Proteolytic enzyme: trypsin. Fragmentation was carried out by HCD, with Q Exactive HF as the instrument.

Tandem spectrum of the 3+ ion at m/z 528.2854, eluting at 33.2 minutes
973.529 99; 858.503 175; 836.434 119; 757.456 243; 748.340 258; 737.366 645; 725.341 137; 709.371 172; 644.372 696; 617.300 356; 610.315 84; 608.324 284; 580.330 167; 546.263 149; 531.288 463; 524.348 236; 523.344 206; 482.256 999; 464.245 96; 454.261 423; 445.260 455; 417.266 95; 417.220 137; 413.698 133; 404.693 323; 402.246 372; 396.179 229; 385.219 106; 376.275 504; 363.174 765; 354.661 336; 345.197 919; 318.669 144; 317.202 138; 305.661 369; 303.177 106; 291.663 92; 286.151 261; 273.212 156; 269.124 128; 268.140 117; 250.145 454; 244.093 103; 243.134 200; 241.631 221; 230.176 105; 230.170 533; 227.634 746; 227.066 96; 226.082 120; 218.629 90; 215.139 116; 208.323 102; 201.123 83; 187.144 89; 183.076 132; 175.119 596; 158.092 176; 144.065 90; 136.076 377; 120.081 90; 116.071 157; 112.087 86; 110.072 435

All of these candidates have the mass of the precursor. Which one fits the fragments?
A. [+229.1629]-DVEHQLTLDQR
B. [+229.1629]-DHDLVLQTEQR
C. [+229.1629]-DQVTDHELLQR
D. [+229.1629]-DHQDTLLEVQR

Choice D ([+229.1629]-DHQDTLLEVQR).

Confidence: 99%
Interpreted peaks: 175.12 = y1, 303.18 = y2, 402.25 = y3, 531.29 = y4, 644.37 = y5, 757.46 = y6, 858.50 = y7, 973.53 = y8, 345.20 = b1, 482.26 = b2, 241.63 = b2^2, 610.32 = b3, 305.66 = b3^2, 725.34 = b4, 363.17 = b4^2, 413.70 = b5^2, 158.09 = y1-NH3, 286.15 = y2-NH3, 385.22 = y3-NH3, 464.25 = b2-H2O, 354.66 = b4-NH3^2, 404.69 = b5-H2O^2, 317.20 = a1, 454.26 = a2, 187.14 = TL-CO internal, 215.14 = TL internal, 243.13 = LE internal, 244.09 = QD internal, 110.07 = imm. H, 112.09 = imm. R-NH3, 230.17 = cleaved tag
Probable co-eluting peptide: [+229.1629]-SQYEVMAEQNR (3+), giving 417.22 = y3, 445.26 = b2, 546.26 = y4, 608.32 = b3, 617.30 = y5, 737.37 = b4, 748.34 = y6, 836.43 = b5